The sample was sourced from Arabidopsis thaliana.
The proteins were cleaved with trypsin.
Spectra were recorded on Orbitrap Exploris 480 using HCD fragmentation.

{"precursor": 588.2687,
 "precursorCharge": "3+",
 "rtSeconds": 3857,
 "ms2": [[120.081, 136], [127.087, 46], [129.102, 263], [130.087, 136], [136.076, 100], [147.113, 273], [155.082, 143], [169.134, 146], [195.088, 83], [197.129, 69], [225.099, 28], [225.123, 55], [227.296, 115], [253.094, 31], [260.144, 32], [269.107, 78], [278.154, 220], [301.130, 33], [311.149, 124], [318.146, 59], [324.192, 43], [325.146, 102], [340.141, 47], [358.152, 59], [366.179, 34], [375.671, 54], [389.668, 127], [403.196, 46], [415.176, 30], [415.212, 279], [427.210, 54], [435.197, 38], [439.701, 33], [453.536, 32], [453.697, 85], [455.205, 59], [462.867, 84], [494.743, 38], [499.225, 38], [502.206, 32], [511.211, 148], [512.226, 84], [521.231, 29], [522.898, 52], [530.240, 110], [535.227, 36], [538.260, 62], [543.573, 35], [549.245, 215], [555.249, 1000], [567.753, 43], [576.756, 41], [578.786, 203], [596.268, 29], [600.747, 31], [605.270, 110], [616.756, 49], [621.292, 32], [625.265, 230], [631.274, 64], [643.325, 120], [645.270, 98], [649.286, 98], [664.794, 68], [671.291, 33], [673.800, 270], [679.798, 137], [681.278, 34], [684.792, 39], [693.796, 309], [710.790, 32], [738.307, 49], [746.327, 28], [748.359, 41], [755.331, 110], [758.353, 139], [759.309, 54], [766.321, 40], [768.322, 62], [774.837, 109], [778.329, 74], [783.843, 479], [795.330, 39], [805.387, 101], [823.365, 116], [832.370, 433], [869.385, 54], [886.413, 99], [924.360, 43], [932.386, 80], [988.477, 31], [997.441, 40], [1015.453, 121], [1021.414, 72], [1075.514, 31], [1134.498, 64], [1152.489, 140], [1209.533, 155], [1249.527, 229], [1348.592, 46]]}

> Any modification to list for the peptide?
No, nothing to report.

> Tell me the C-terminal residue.
K, lysine.

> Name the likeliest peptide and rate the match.
VPGYHGHEQDIDHMK
Probability correct: 99%

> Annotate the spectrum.
127.087 int PG-28 | 129.102 y1-18 | 130.087 y1-17 | 136.076 imm(Y) | 147.113 y1 | 155.082 int PG | 169.134 a2 | 195.088 int HG | 197.129 b2 | 225.099 int DH-28 | 253.094 int DH | 260.144 y2-18 | 269.107 int HM | 278.154 y2 | 301.130 int YH | 318.146 int PGY | 358.152 int GYH | 366.179 int IDH | 415.176 int GYHG | 415.212 y3 | 435.197 y7-17^2+ | 455.205 int PGYH | 499.225 y8-18^2+ | 512.226 y4-18 | 522.898 y13^3+ | 530.240 y4 | 555.249 y14^3+ | 567.753 y9-18^2+ | 576.756 y9^2+ | 596.268 y10-18^2+ | 605.270 y10^2+ | 643.325 y5 | 649.286 int PGYHGH | 664.794 y11-18^2+ | 673.800 y11^2+ | 746.327 y12-18^2+ | 748.359 b7 | 755.331 y12^2+ | 758.353 y6 | 774.837 y13-18^2+ | 783.843 y13^2+ | 823.365 y14-18^2+ | 832.370 y14^2+ | 869.385 y7-17 | 886.413 y7 | 997.441 y8-18 | 1015.453 y8 | 1134.498 y9-18 | 1209.533 y10 | 1348.592 b12